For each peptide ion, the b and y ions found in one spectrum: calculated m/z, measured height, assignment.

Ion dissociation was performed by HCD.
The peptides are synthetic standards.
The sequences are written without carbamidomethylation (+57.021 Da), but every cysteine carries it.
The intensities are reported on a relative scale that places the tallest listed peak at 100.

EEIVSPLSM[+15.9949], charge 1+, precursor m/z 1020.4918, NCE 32
166.053	7	y1+
253.085	64	y2+
259.092	26	b2+
366.169	9	y3+
372.177	18	b3+
463.222	100	y4+
471.245	3	b4+
550.254	29	y5+
558.277	3	b5+
649.323	1	y6+
655.330	2	b6+
768.414	1	b7+
855.446	1	b8+

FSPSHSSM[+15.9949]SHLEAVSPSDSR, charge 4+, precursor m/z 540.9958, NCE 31
175.119	4	y1+
235.108	18	b2+
262.151	66	y2+
281.135	77	y5++
324.651	20	y6++
377.178	17	y3+
464.210	46	y4+
551.225	11	b10++
561.263	100	y5+
581.597	6	y16+++
607.767	12	b11++
642.959	17	y18+++
643.283	25	b6+
648.295	36	y6+
671.969	6	y19+++
672.288	45	b12++
707.806	87	b13++
747.363	13	y7+
757.341	19	b14++
800.857	6	b15++
818.400	6	y8+
871.892	4	y16++
947.443	15	y9+

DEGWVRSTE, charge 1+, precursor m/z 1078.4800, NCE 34
148.060	1	y1+
245.077	6	b2+
249.108	1	y2+
302.098	20	b3+
336.140	3	y3+
488.178	31	b4+
492.241	9	y4+
587.246	10	b5+
591.310	5	y5+
743.347	22	b6+
777.389	3	y6+
830.379	5	b7+
834.410	67	y7+
931.427	7	b8+
963.453	100	y8+

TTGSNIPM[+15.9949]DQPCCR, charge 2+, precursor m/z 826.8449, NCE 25
175.119	1	y1+
203.103	1	b2+
260.124	1	b3+
335.150	1	y2+
347.156	1	b4+
461.199	6	b5+
495.180	1	y3+
540.207	13	y8++
574.283	31	b6+
592.233	18	y4+
596.749	2	y9++
653.771	1	y10++
671.336	1	b7+
697.286	1	y11++
720.292	6	y5+
725.797	4	y12++
776.321	1	y13++
835.319	3	y6+
933.398	1	b9+
982.354	2	y7+
1061.457	4	b10+
1079.407	100	y8+
1192.491	4	y9+
1306.534	2	y10+
1318.540	1	b12+
1393.566	1	y11+
1450.587	1	y12+
1478.571	1	b13+